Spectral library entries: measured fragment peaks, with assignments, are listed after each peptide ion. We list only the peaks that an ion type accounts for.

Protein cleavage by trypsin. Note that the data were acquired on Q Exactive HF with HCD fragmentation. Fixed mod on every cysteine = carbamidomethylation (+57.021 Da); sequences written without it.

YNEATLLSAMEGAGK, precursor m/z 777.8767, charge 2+
129.102 9 y1-H2O
136.076 100 immonium Y
204.134 9 y2
244.092 24 int(NE)
250.120 7 a2
261.087 20 b2-NH3
275.171 6 y3
278.113 65 b2
315.130 20 int(NEA)
332.193 31 y4
390.129 11 b3-NH3
407.153 29 b3
461.172 9 b4-NH3
461.236 23 y5
592.275 20 y6
663.313 8 y7
750.337 77 y8
863.429 60 y9
976.523 38 y10
1077.563 35 y11
1148.591 20 y12
Probability: 0.99

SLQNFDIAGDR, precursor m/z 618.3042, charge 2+
101.071 43 immonium Q
120.081 64 immonium F
173.128 100 a2
175.119 47 y1
201.123 43 b2
229.118 11 int(DI)
329.180 9 b3
347.166 11 y3
418.204 53 y4
509.244 23 y9-H2O++
531.289 30 y5
646.317 48 y6
793.385 31 y7
907.429 52 y8
1018.467 9 y9-NH3
1035.475 13 y9
Probability: 0.99

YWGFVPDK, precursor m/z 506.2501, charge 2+
120.081 36 immonium F
129.102 30 y1-H2O
130.086 9 y1-NH3
136.076 100 immonium Y
147.112 26 y1
159.091 28 immonium W
205.097 6 int(GF)
262.140 5 y2
322.155 36 a2
341.180 7 y3-H2O
350.146 5 b2
359.192 95 y3
416.206 5 y7-NH3++
458.261 7 y4
662.350 40 y6
848.421 7 y7
Probability: 0.99

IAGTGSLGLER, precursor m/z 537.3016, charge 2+
102.055 4 immonium E
157.133 54 a2
175.119 37 y1
185.128 47 b2
242.150 13 b3
304.162 5 y2
407.723 4 y8-H2O++
416.725 4 y8++
436.233 14 y9-H2O++
472.248 4 y10-NH3++
474.271 26 y4
587.347 10 y5
674.380 15 y6
731.401 38 y7
814.427 11 y8-H2O
815.414 4 y8-NH3
832.446 12 y8
871.460 6 y9-H2O
889.472 100 y9
942.490 10 y10-H2O
960.511 63 y10
Probability: 0.99

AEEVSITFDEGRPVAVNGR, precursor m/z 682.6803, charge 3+
102.055 17 immonium E
120.081 12 immonium F
173.092 45 a2
173.128 3 int(SI-CO)
175.119 3 y1
183.113 6 int(SI-H2O)
197.128 16 int(PV)
201.087 57 b2
201.123 13 int(SI)
215.138 8 int(IT)
229.117 4 int(EV)
259.092 7 int(EE)
330.129 40 b3
429.196 4 b4
463.271 7 y9++
527.791 23 y10++
585.303 10 y11++
658.838 19 y12++
709.359 55 y13++
712.405 11 y7
765.901 28 y14++
800.406 3 y15-H2O++
809.420 100 y15++
858.955 33 y16++
914.471 7 y17-H2O++
923.475 28 y17++
Probability: 0.99